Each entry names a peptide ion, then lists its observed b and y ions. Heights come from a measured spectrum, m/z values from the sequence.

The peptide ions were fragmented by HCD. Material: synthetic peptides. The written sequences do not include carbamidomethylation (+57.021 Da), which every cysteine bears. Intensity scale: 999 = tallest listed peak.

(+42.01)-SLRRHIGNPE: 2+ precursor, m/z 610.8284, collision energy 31
245.11 999 y(2)
346.70 70 b(5)++
359.16 50 y(3)
399.24 60 b(3)
403.24 60 b(6)++
416.18 20 y(4)
431.75 90 b(7)++
488.78 509 b(8)++
489.77 70 y(8)++
537.30 180 b(9)++
546.31 809 y(9)++
555.34 130 b(4)
666.32 180 y(6)
822.42 80 y(7)
862.50 30 b(7)

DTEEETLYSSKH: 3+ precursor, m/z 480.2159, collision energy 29
156.08 589 y(1)
217.08 529 b(2)
229.62 50 y(4)++
284.17 80 y(2)
311.15 200 y(5)++
346.12 100 b(3)
367.70 70 y(6)++
371.20 160 y(3)
418.22 90 y(7)++
458.24 689 y(4)
475.17 80 b(4)
482.74 100 y(8)++
547.26 150 y(9)++
604.21 110 b(5)
611.78 200 y(10)++
621.30 999 y(5)
705.26 80 b(6)
734.38 250 y(6)
835.43 240 y(7)
964.47 150 y(8)
1093.52 40 y(9)

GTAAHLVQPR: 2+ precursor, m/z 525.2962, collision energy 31
159.08 120 b(2)
175.12 370 y(1)
230.11 90 b(3)
272.17 290 y(2)
301.15 150 b(4)
375.22 829 y(6)++
400.23 250 y(3)
410.74 310 y(7)++
438.21 270 b(5)
446.26 410 y(8)++
499.30 799 y(4)
551.29 220 b(6)
612.38 999 y(5)
749.44 639 y(6)
820.48 220 y(7)

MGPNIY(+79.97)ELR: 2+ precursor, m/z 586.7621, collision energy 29
175.12 40 y(1)
189.07 40 b(2)
286.12 20 b(3)
288.20 110 y(2)
387.18 10 y(5)++
400.16 30 b(4)
417.25 40 y(3)
444.20 30 y(6)++
492.73 999 y(7)++
521.24 290 y(8)++
660.28 420 y(4)
773.36 210 y(5)
885.32 10 b(7)
887.40 190 y(6)
984.46 100 y(7)
1041.48 170 y(8)

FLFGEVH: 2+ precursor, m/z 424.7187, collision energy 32
156.08 999 y(1)
255.15 380 y(2)
261.16 190 b(2)
384.19 40 y(3)
441.21 270 y(4)
588.28 709 y(5)
701.36 110 y(6)

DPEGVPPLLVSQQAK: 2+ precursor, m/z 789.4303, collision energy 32
147.11 50 y(1)
213.09 130 b(2)
218.15 10 y(2)
342.13 90 b(3)
399.15 410 b(4)
492.30 30 y(9)++
498.22 290 b(5)
540.82 470 y(10)++
561.30 100 y(5)
660.37 40 y(6)
773.45 40 y(7)
886.54 30 y(8)
983.59 90 y(9)
1017.56 20 b(10)
1080.64 999 y(10)
1179.71 20 y(11)
1236.73 40 y(12)